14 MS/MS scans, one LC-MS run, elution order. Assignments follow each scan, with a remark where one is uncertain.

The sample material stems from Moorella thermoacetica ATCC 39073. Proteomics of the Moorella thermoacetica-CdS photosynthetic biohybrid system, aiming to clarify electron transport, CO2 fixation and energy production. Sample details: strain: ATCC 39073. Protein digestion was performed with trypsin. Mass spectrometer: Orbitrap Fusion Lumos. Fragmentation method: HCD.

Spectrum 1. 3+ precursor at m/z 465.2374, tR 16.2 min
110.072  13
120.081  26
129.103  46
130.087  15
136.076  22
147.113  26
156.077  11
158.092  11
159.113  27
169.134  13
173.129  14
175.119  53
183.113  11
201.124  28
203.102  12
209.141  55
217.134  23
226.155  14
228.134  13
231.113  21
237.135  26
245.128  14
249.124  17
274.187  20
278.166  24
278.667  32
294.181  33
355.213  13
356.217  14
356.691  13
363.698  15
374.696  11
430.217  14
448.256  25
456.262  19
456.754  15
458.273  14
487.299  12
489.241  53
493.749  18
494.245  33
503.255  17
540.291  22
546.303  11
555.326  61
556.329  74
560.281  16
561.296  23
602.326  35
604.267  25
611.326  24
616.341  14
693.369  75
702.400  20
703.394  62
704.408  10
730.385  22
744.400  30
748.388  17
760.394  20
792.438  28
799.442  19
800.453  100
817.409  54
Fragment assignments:
175.12: y1
274.19: y2
540.29: y4
611.33: y5
748.39: y6
374.70: y6++
158.09: y1-NH3
430.22: y7-NH3++
493.75: y8-H2O++
494.25: y8-NH3++
249.12: a2
110.07: Imm-H
120.08: Imm-F
Best candidate: EFIQQHAHEVR
Posterior probability: 99%
Formula: C61H92N20O18 | Calculated mass: 1392.6898 Da | Precursor error: +0.4 ppm | Residues whose order the peaks leave open: E1-Q5, H8-E9

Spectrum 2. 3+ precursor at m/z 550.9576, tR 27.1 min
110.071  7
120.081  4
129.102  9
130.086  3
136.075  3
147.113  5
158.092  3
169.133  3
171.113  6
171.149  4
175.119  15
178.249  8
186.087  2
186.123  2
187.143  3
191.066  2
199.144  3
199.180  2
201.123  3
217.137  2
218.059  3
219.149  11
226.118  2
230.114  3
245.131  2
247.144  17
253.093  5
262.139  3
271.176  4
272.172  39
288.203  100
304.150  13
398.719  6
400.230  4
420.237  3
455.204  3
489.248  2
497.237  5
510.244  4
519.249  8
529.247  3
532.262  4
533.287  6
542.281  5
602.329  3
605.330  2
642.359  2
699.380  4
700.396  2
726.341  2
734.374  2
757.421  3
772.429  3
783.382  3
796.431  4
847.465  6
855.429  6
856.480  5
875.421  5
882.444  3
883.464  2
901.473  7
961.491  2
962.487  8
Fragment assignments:
175.12: y1
400.23: y3
642.36: y5
699.38: y6
796.43: y7
398.72: y7++
489.25: y15+++
186.12: b2
855.43: b10
158.09: y1-NH3
272.17: a3
Best candidate: KGNLAGAAGDPGLEPQR
Posterior probability: 90%
Formula: C69H115N23O24 | Calculated mass: 1649.8485 Da | Precursor error: +1.5 ppm | Residues whose order the peaks leave open: K1-G2, N3-D10, L13-E14, P15-Q16

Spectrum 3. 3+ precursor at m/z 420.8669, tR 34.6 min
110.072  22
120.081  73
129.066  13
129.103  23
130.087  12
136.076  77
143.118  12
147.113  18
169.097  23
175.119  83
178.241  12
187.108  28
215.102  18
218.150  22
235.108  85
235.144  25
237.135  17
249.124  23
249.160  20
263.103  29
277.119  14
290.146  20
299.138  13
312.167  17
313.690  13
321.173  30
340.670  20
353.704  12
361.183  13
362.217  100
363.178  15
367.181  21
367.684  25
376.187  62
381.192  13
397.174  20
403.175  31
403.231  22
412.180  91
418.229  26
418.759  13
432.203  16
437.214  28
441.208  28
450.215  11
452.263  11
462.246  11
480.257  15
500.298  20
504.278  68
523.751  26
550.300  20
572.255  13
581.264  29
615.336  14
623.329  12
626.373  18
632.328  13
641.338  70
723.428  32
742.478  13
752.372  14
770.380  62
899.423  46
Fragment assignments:
175.12: y1
290.15: y2
403.23: y3
504.28: y4
641.34: y5
321.17: y5++
770.38: y6
899.42: y7
450.22: y7++
523.75: y8++
581.26: y9++
215.10: b2
623.33: y5-H2O
312.17: y5-H2O++
752.37: y6-H2O
441.21: y7-H2O++
572.26: y9-H2O++
187.11: a2
110.07: Imm-H
120.08: Imm-F
Best candidate: VDFEEHTLDR
Posterior probability: 99%
Formula: C54H81N15O20 | Calculated mass: 1259.5782 Da | Precursor error: +0.5 ppm | Residues whose order the peaks leave open: none
Further peaks fit a co-eluting peptide: VHGSVFDVAEAK, charge 3, m/z 420.22; its peaks: y1 147.11, y2 218.15, b2 237.14, b4 381.19, y4 418.23, b5 480.26, y6 632.33

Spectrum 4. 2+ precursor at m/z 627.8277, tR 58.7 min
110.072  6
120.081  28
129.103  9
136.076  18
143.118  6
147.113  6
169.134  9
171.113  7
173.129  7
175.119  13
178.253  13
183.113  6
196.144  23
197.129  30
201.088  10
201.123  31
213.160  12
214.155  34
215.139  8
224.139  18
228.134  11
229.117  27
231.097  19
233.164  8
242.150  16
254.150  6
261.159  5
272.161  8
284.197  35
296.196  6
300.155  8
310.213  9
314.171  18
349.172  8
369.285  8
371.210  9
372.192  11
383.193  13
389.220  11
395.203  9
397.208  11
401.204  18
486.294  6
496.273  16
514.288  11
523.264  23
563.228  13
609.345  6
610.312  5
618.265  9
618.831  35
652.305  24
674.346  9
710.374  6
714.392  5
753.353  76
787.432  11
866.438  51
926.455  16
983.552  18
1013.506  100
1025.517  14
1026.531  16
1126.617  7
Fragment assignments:
175.12: y1
395.20: y3
523.26: y4
652.31: y5
753.35: y6
866.44: y7
1013.51: y8
242.15: b2
389.22: b3
224.14: b2-H2O
371.21: b3-H2O
372.19: b3-NH3
214.16: a2
197.13: int LT-H2O
215.14: int LT
231.10: int TE
233.16: int LF-CO
261.16: int LF
120.08: Imm-F
136.08: Imm-Y
Best candidate: QLFLTEQGYR
Posterior probability: 99%
Formula: C57H87N15O17 | Calculated mass: 1253.6404 Da | Precursor error: +0.3 ppm | Residues whose order the peaks leave open: Q1-L2, G8-Y9

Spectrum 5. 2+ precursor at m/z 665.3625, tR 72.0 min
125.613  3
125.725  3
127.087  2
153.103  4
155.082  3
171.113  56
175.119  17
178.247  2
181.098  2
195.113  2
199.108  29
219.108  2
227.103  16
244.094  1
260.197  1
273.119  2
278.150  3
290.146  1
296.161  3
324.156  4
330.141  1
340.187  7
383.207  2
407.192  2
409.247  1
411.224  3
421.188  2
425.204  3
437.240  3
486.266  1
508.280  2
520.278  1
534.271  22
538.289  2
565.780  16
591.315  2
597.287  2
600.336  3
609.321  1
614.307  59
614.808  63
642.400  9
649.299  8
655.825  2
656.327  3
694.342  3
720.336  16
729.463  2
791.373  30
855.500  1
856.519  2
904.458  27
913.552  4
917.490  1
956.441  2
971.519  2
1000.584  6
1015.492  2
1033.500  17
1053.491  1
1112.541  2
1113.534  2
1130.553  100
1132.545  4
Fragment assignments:
260.20: y2
642.40: y5
913.55: y8
1000.58: y9
330.14: b4
1053.49: b11-NH3
Best candidate: SGGQSGTIPWVLK
Posterior probability: 90%
Formula: C60H96N16O18 | Calculated mass: 1328.7089 Da | Precursor error: +1.2 ppm | Residues whose order the peaks leave open: S1-Q4, G6-I8, P9-V11, L12-K13
Further peaks fit a co-eluting peptide: TPPELAADLMDR, charge 2, m/z 664.83; its peaks: y1 175.12, b2 199.11, y2 290.15, b3 296.16, y3 421.19, b4 425.20, y4 534.27, b5 538.29, b6 609.32, y5 649.30, y6 720.34, y7 791.37, y8 904.46, y9 1033.50, y10 1130.55

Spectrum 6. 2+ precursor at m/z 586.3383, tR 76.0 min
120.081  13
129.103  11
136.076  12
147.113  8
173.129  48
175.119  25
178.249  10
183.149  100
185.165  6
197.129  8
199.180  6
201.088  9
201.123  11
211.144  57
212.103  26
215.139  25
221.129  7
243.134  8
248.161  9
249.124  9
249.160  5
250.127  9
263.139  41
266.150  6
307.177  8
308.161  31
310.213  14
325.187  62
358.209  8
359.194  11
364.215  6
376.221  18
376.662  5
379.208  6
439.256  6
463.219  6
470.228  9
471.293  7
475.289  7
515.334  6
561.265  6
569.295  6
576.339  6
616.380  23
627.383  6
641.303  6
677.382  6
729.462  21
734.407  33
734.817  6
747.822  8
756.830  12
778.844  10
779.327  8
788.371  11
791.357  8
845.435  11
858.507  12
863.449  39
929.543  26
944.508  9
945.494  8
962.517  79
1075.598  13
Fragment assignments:
175.12: y1
515.33: y4
616.38: y5
729.46: y6
858.51: y7
929.54: y8
243.13: b2
215.14: a2
Best candidate: ELAELTQLVR
Posterior probability: 90%
Formula: C51H90N14O17 | Calculated mass: 1170.6608 Da | Precursor error: +1.0 ppm | Residues whose order the peaks leave open: E1-L2, Q7-V9

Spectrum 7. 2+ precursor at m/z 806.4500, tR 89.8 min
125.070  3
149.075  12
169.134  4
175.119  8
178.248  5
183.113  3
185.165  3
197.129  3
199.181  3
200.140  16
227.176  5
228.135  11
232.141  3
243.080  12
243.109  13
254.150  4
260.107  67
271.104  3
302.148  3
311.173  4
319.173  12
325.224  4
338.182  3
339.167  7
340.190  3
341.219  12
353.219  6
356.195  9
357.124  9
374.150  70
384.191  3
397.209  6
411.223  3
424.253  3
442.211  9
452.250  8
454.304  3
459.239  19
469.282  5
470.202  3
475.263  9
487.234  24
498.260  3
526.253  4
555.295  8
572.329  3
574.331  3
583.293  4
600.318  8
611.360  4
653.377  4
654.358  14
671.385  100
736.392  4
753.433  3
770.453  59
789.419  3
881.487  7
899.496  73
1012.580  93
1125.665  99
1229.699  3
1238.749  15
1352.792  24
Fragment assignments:
175.12: y1
232.14: y2
319.17: y3
475.26: y5
574.33: y6
671.39: y7
770.45: y8
899.50: y9
1012.58: y10
1125.67: y11
1238.75: y12
1352.79: y13
260.11: b2
374.15: b3
487.23: b4
600.32: b5
302.15: y3-NH3
653.38: y7-H2O
654.36: y7-NH3
753.43: y8-NH3
881.49: y9-H2O
611.36: y12-NH3++
243.08: b2-NH3
357.12: b3-NH3
470.20: b4-NH3
583.29: b5-NH3
459.24: a4
169.13: int VP-CO
197.13: int VP
199.18: int IL-CO
200.14: int NI-CO
227.18: int IL
228.14: int NI
243.11: int QN
254.15: int PVG
341.22: int NIL
353.22: int VPVG
356.20: int QNI
454.30: int NILL
Best candidate: MQNILLEVPVGVSGR
Posterior probability: 99%
Formula: C70H122N20O21S | Calculated mass: 1610.8814 Da | Precursor error: +2.5 ppm | Protein: Phosphate propanoyltransferase (Moth_1181, Q2RJ94) | Taxon: Moorella thermoacetica | Residues whose order the peaks leave open: M1-Q2, G11-V12

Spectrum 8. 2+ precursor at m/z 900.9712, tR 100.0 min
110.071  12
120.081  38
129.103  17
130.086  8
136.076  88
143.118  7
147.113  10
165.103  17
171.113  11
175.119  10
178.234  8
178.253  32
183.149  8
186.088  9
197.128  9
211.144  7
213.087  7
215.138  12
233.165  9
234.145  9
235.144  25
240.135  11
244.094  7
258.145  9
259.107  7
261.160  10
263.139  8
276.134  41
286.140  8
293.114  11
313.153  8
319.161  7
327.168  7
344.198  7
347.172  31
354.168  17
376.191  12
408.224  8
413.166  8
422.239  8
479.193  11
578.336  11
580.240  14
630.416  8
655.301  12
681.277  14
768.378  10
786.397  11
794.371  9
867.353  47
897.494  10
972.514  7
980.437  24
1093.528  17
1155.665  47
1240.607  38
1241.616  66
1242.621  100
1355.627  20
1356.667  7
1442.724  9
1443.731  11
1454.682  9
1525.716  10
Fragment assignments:
147.11: y1
630.42: y5
1155.67: y10
578.34: y10++
354.17: b3
129.10: y1-H2O
130.09: y1-NH3
213.09: a2
136.08: Imm-Y
Best candidate: (-17.03)-QELYEPDEAIELLKK
Posterior probability: 90%
Formula: C82H129N17O28 | Calculated mass: 1799.9193 Da | Precursor error: +4.7 ppm | Residues whose order the peaks leave open: Q1-L3, Y4-E5, P6-I10, E11-K14

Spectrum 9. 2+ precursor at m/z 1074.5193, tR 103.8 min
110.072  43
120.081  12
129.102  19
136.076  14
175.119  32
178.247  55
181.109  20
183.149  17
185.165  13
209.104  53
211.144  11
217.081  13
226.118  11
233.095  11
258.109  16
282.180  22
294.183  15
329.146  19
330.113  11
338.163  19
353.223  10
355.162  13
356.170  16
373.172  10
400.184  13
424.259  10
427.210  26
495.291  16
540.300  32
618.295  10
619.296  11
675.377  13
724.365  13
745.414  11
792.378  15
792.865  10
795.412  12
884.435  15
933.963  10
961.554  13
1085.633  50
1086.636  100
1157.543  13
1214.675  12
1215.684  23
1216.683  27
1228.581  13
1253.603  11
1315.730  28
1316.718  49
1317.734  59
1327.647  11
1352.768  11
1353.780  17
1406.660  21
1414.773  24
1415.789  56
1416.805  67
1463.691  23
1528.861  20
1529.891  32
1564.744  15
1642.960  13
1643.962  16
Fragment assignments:
294.18: y2
724.37: y6
795.41: y7
1406.66: y13
1463.69: y14
1564.74: y15
400.18: b4
129.10: y1-H2O
120.08: Imm-F
Best candidate: AAQEALTGPQDAAEAMVAEFK
Posterior probability: 90%
Formula: C92H146N24O33S | Calculated mass: 2147.0205 Da | Precursor error: +1.7 ppm | Residues whose order the peaks leave open: A1-E4, A5-L6, P9-E14, M16-E19, F20-K21

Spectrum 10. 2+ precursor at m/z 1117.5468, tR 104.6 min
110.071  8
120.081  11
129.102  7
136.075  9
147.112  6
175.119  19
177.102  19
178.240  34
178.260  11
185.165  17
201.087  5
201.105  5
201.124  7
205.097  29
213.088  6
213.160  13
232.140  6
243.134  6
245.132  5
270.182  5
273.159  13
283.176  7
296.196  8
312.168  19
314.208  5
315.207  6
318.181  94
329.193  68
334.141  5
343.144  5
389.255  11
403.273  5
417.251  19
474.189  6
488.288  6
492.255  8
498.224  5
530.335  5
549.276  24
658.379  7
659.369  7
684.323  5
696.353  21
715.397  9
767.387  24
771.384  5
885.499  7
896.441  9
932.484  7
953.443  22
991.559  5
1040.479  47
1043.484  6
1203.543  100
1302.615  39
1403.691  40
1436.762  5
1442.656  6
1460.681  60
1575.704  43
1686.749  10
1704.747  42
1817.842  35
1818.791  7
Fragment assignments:
175.12: y1
232.14: y2
329.19: y3
492.26: y4
549.28: y5
696.35: y6
767.39: y7
896.44: y8
953.44: y9
1040.48: y10
1203.54: y11
1302.62: y12
1460.68: y14
1575.70: y15
1704.75: y16
1817.84: y17
205.10: b2
318.18: b3
417.25: b4
530.34: b5
659.37: b6
932.48: b9
312.17: y3-NH3
1442.66: y14-H2O
1686.75: y16-H2O
177.10: a2
389.26: a4
185.17: int LV-CO
201.09: int EA
201.12: int TV
213.16: int LV
243.13: int LE
120.08: Imm-F
136.08: Imm-Y
Best candidate: GFLVLEDGTVYSGEAFGYPGR
Posterior probability: 99%
Formula: C103H148N24O32 | Calculated mass: 2233.0691 Da | Precursor error: +4.4 ppm | Residues whose order the peaks leave open: G1-F2, G8-T9

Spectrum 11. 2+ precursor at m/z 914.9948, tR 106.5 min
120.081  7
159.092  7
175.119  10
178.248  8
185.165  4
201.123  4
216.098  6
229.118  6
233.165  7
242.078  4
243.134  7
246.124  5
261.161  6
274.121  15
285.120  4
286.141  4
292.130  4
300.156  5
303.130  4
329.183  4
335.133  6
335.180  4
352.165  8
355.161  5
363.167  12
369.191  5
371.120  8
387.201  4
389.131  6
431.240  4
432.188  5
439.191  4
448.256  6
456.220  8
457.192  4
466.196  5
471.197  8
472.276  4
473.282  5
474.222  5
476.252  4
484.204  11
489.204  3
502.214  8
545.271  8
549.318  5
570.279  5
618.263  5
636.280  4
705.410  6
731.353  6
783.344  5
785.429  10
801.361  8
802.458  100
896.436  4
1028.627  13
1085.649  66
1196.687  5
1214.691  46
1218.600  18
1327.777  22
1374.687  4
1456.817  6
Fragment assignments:
175.12: y1
549.32: y4
705.41: y6
802.46: y7
1028.63: y9
1085.65: y10
1214.69: y11
1327.78: y12
1456.82: y13
229.12: b2
286.14: b3
502.21: b5
801.36: b8
785.43: y7-NH3
1196.69: y11-H2O
355.16: b4-H2O
484.20: b5-H2O
896.44: b9-H2O
201.12: a2
474.22: a5
233.17: int FL-CO
243.13: int EL
261.16: int FL
300.16: int LEG
389.13: int DGSE
120.08: Imm-F
Best candidate: LDGSELEGILPGVNFLR
Posterior probability: 99%
Formula: C82H133N21O26 | Calculated mass: 1827.9731 Da | Precursor error: +1.1 ppm | Residues whose order the peaks leave open: L1-D2, G12-V13, N14-L16

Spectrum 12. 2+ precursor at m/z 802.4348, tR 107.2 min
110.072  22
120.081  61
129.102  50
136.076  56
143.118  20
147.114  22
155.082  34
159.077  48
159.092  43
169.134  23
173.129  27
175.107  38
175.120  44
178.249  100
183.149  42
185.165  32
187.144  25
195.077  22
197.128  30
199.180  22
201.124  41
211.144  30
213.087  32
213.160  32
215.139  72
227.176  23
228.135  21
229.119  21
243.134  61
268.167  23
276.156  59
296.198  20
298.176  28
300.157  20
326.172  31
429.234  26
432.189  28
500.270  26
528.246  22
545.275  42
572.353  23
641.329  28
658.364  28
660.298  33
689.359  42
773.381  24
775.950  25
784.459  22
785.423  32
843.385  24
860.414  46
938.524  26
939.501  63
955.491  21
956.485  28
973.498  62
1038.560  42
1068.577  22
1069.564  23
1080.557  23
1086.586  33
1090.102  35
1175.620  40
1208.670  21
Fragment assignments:
175.11: y2
276.16: y3
1175.62: y11
215.14: b2
429.23: b4
860.41: b8
973.50: b9
1086.59: b10
500.27: y5-H2O
197.13: b2-H2O
296.20: b3-H2O
843.39: b8-NH3
955.49: b9-H2O
1068.58: b10-H2O
1069.56: b10-NH3
187.14: a2
432.19: int PYGN
545.28: int PYGNL
136.08: Imm-Y
Best candidate: LTVDPYGNLIIETGV
Posterior probability: 99%
Formula: C73H118N16O24 | Calculated mass: 1602.8505 Da | Precursor error: +2.8 ppm | Residues whose order the peaks leave open: L1-T2, V3-D4, P5-N8, I11-E12, G14-V15

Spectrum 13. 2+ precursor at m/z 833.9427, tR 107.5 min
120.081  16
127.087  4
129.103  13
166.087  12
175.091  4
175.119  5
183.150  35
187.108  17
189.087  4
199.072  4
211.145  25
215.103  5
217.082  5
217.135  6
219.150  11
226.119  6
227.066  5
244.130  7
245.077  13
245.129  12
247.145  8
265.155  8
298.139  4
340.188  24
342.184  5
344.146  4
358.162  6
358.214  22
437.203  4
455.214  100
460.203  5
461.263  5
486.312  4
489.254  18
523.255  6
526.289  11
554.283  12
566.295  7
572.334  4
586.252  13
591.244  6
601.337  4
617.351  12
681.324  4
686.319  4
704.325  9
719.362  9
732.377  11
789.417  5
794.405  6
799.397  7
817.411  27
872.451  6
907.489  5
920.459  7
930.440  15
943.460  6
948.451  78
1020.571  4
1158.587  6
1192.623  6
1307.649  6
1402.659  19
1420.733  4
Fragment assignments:
175.12: y1
566.30: y4
681.32: y5
794.41: y6
907.49: y7
1020.57: y8
1192.62: y10
1307.65: y11
1420.73: y12
247.15: b2
219.15: a2
120.08: Imm-F
Best candidate: VFLDGDLLLDYLDR
Posterior probability: 90%
Formula: C77H119N17O24 | Calculated mass: 1665.8614 Da | Precursor error: +5.7 ppm | Residues whose order the peaks leave open: V1-F2, G5-D6, Y11-D13

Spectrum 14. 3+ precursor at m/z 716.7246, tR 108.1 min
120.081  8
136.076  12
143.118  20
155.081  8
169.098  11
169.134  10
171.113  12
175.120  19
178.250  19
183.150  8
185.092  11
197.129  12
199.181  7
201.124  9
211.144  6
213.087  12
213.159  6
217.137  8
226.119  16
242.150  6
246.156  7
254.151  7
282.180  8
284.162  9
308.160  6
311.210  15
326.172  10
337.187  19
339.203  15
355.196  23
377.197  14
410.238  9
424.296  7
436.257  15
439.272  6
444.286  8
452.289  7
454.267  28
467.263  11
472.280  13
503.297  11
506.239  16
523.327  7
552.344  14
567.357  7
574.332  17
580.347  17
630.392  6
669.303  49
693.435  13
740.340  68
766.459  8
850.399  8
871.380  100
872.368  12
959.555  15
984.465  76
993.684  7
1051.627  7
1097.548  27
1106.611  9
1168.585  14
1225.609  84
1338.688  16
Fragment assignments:
175.12: y1
246.16: y2
377.20: y3
506.24: y4
669.30: y5
740.34: y6
871.38: y7
984.47: y8
1097.55: y9
1168.59: y10
1225.61: y11
1338.69: y12
171.11: b2
472.28: b5
254.15: b3-H2O
355.20: b4-H2O
454.27: b5-H2O
143.12: a2
444.29: a5
155.08: int GP
169.10: int PA
201.12: int TV
213.16: int VI
226.12: int GPA
242.15: int AIG
282.18: int PAI
339.20: int IGPA
410.24: int PAIGA
523.33: int PAIGAI
136.08: Imm-Y
Best candidate: GITTVIGPAIGAIIMAYEMAR
Posterior probability: 50%
Not ruled out: GITTVIGPALGAIIMAYEMAR (50%)
The sequence fits with Ile and with Leu.